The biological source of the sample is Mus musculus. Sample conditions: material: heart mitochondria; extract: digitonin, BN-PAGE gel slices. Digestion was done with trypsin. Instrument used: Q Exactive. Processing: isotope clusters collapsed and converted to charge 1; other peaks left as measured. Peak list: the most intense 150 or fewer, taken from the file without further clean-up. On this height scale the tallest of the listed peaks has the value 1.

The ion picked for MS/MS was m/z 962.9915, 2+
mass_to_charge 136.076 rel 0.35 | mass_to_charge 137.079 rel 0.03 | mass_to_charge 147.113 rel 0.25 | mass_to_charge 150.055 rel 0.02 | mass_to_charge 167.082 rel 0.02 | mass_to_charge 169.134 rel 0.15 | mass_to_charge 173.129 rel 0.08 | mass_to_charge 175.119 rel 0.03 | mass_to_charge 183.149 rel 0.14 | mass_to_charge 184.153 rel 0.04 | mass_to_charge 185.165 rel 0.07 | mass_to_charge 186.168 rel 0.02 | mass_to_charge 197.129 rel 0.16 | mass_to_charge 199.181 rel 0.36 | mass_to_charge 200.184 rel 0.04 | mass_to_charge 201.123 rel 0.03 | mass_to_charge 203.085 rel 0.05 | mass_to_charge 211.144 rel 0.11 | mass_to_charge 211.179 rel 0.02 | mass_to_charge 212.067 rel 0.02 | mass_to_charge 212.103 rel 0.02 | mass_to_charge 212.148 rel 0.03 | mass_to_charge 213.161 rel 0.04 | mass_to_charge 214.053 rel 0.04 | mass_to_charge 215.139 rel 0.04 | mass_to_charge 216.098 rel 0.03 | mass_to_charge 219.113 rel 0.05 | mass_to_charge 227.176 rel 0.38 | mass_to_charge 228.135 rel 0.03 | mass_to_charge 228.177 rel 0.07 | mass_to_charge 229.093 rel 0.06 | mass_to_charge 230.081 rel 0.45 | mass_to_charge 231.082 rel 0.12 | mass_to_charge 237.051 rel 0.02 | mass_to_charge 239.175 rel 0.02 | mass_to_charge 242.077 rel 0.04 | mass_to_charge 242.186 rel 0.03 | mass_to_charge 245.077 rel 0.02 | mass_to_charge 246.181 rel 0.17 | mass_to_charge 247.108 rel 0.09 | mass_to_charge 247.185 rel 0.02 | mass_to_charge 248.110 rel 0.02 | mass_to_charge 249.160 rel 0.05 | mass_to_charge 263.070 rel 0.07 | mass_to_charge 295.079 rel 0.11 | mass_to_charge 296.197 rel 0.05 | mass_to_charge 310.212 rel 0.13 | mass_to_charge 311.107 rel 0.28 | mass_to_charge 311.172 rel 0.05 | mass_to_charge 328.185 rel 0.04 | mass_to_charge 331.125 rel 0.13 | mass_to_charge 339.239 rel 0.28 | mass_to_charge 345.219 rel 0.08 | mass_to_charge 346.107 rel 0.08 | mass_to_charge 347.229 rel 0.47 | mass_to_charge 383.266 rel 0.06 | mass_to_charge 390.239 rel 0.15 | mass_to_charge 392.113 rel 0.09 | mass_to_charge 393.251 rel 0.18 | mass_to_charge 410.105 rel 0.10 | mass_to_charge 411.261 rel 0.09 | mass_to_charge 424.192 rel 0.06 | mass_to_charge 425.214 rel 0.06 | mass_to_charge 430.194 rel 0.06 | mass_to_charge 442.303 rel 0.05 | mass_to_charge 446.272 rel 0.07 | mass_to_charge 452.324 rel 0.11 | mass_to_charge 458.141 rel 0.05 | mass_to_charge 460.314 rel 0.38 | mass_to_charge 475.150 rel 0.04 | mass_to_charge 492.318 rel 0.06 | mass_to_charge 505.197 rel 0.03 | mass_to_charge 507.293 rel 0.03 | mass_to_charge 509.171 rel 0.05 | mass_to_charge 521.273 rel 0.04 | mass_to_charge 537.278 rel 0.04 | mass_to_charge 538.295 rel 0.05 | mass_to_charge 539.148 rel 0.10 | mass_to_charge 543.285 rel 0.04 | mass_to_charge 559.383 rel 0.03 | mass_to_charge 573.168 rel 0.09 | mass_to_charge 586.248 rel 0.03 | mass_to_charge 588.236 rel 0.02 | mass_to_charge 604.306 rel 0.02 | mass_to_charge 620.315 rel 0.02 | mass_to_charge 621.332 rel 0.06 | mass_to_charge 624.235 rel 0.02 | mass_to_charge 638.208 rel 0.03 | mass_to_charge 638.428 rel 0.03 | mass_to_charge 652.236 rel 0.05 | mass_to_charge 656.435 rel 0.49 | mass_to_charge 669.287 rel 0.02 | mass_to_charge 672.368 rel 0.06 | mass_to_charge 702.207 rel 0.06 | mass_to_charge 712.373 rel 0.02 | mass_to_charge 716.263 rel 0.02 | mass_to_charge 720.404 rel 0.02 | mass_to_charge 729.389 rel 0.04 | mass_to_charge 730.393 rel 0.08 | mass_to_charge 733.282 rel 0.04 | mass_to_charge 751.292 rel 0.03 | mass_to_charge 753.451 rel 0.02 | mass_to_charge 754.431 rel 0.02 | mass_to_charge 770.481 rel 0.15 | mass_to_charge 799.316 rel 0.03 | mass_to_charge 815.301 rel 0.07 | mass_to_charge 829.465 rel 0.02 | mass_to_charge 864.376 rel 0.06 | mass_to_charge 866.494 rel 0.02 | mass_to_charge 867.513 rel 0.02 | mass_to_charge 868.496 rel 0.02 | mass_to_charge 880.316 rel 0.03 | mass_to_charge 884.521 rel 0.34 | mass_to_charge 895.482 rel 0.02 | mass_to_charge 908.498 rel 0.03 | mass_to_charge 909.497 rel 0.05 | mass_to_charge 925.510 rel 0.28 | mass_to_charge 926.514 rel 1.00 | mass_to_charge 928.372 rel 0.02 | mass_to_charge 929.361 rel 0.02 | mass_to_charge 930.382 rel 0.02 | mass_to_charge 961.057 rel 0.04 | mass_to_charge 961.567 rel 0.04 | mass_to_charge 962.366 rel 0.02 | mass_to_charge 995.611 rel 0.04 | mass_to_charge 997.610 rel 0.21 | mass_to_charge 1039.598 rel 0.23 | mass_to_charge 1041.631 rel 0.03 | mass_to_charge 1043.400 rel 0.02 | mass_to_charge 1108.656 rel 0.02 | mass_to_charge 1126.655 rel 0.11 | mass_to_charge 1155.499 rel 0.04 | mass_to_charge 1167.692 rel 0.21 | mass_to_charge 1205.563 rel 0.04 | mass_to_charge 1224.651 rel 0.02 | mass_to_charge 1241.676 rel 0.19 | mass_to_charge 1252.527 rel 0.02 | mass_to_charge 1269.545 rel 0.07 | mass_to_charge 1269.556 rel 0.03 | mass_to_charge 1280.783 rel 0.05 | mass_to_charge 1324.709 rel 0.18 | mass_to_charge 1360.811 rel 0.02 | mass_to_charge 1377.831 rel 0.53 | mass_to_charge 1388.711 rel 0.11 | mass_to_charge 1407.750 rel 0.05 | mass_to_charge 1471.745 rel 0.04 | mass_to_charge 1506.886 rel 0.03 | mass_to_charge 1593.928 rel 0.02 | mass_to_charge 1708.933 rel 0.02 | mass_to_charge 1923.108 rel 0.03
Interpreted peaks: imm Y 136.076, imm Y iso1 137.079, y1 147.113, a2 199.181, a2 iso1 200.184, b2 227.176, b2 iso1 228.177, y2 246.181, y2 iso1 247.185, internal PVL 310.212, internal NPV 311.172, y3 347.229, b3 390.239, internal M(+15.99)DE 392.113, internal M(+15.99)M(+15.99)D 410.105, internal PVLT 411.261, internal LYM(+15.99) 424.192, internal NNPV 425.214, y4-H2O 442.303, internal YM(+15.99)M(+15.99) 458.141, y4 460.314, internal M(+15.99)DEI 505.197, b4 537.278, internal M(+15.99)M(+15.99)DE 539.148, y5 559.383, internal YM(+15.99)M(+15.99)D 573.168, b5-CH4SO 620.315, y6-H2O 638.428, y6 656.435, y7-NH3 753.451, y7 770.481, b7-CH4SO 864.376, y8 884.521, b7 928.372, y9 997.610, y10 1126.655, b9 1155.499, y11-NH3 1224.651, y11 1241.676, b10-NH3 1252.527, b10 1269.545, y12-CH4SO 1324.709, y12 1388.711, y13-CH4SO 1471.745
Top hit: ILYM(+15.99)M(+15.99)DEINNPVLTVK, 0.99
Modified residues: oxidation on M4 and oxidation on M5
Monoisotopic mass: 1923.9686 Da
Error: -0.1 ppm
Matched intensity: 42%
Bonds covered: 14 of 15
Precursor neutral mass: 1923.968 Da